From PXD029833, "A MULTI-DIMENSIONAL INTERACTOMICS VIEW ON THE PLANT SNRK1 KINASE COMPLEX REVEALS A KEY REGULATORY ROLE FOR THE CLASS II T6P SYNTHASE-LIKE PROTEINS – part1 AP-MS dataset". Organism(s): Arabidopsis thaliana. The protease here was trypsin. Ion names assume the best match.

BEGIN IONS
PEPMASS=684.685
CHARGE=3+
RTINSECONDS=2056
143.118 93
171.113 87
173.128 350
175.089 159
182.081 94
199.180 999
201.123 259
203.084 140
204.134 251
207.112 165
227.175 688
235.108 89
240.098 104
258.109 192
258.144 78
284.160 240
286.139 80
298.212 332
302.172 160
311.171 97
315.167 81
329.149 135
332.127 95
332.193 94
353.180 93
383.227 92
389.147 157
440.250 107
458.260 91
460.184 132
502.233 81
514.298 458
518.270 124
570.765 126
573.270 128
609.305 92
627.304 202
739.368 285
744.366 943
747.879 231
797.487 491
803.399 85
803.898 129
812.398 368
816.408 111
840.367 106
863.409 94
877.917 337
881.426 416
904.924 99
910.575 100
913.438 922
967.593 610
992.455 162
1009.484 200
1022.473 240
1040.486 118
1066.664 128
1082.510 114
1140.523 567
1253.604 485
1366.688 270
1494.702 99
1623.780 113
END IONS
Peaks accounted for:
* 204.134 = y2 +GK
* 332.193 = y3 +Q
* 518.270 = y4 +W
* 744.366 = y6 +PE
* 881.426 = y7 +H
* 1009.484 = y8 +Q
* 1140.523 = y9 +M
* 570.765 = y9^2+
* 1253.604 = y10 +L
* 627.304 = y10^2+
* 1366.688 = y11 +L
* 747.879 = y12^2+ +Q
* 1623.780 = y13 +E
* 812.398 = y13^2+
* 877.917 = y14^2+ +M
* 913.438 = y15^2+ +A
* 227.175 = b2 +LL
* 298.212 = b3 +A
* 315.167 = y3-NH3
* 863.409 = y7-H2O
* 992.455 = y8-NH3
* 739.368 = y12-NH3^2+
* 803.399 = y13-H2O^2+
* 904.924 = y15-NH3^2+
* 199.180 = a2
* 175.089 = int. AM-CO
* 203.084 = int. AM
* 240.098 = int. EQ-H2O
* 258.109 = int. EQ
* 332.127 = int. AME
* 389.147 = int. MEQ
* 460.184 = int. AMEQ
* 502.233 = int. MEQL
* 803.898 = y13-H2O^2+ 13C
Candidates, best first: {"LLAMEQLLMQHPEWQGK": 0.99}
PTMs: none; Monoisotopic mass: 2051.0332 Da; Intensity explained: 65%; Backbone bonds with an ion: 13 of 16; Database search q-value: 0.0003; Stretches of unproven order: P12-E13, G16-K17